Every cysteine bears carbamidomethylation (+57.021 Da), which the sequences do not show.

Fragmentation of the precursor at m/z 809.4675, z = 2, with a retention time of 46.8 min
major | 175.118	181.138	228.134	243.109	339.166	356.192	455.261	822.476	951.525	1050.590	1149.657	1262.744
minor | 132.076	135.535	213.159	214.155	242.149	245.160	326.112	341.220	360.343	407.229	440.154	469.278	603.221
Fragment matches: 175.118 = y(1), 1050.590 = y(7), 1149.657 = y(8), 1262.744 = y(9), 356.192 = b(4), 469.278 = b(5), 339.166 = b(4)-NH3, 213.159 = internal LV, 214.155 = internal IQ-CO, 242.149 = internal IQ, 341.220 = internal VIQ
Shortlist:
1) VNAALVIQKYWR[Deamidated]R, 0.50
2) VNAALVIQ[Deamidated]KYWRR, 0.05
Localization is not certain.
Observed mass: 1616.920 Da

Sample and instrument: The sample was taken from Homo sapiens. The sample: material: skin, hip; extract: cellular fraction (NaCl/CHAPS). Digestion: trypsin. Measured on LTQ Orbitrap Velos.